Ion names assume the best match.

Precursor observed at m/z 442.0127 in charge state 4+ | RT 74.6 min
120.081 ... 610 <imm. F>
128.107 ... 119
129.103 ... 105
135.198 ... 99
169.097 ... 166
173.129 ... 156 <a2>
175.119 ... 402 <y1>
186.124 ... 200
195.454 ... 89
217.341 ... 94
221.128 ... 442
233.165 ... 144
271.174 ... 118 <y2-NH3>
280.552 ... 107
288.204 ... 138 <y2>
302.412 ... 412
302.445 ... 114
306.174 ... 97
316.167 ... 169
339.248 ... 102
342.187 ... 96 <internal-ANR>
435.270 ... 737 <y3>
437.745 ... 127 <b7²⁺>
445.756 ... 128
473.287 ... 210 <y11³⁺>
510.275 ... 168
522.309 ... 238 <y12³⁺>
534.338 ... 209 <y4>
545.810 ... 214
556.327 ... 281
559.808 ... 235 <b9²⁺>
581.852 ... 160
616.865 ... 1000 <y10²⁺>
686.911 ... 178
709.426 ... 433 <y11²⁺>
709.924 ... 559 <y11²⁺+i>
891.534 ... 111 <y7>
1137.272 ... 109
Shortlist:
1. VTFK[+57.0215]ANRPFLVFIR (80%)
2. [+57.0215]-VTFKANRPFLVFIR (10%)
The site of the modification is ambiguous.
Observed mass: 1764.022 Da

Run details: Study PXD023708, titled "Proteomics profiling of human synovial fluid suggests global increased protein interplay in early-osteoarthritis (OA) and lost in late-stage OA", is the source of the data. The sample comes from Homo sapiens. The sample: material: synovial fluid; clinical group: knee osteoarthritis. The digesting enzyme was trypsin. Spectra from Q Exactive HF-X, fragmentation method HCD.